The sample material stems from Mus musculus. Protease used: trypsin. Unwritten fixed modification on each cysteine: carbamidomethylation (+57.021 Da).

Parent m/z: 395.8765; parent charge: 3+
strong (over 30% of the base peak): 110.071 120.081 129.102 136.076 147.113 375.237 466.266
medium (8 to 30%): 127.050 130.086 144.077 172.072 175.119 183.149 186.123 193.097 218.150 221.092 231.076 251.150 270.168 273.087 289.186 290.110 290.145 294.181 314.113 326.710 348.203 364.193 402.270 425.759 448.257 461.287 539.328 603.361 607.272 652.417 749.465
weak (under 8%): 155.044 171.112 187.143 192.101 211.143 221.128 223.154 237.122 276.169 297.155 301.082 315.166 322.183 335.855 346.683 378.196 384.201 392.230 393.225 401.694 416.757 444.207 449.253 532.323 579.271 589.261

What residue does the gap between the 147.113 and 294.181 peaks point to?
The residue mass of phenylalanine (F) is 147.068, which matches the gap of 147.068.

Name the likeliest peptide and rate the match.
1. GKEEYIATFK (99%)

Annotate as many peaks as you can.
y1 at 147.113, y2 at 294.181, y4 at 466.266, b2 at 186.123, b3 at 315.166, b4 at 444.207, b5 at 607.272, y1-H2O at 129.102, y1-NH3 at 130.086, y2-H2O at 276.169, y4-H2O at 448.257, b3-H2O at 297.155, b5-H2O at 589.261, imm(F) at 120.081, imm(Y) at 136.076
Likely co-fragmented peptide: NGYTPLHIAAK (3+, m/z 395.55): b2 at 172.072, y2 at 218.150, y3 at 289.186, y4 at 402.270, y5 at 539.328, y6 at 652.417, y7 at 749.465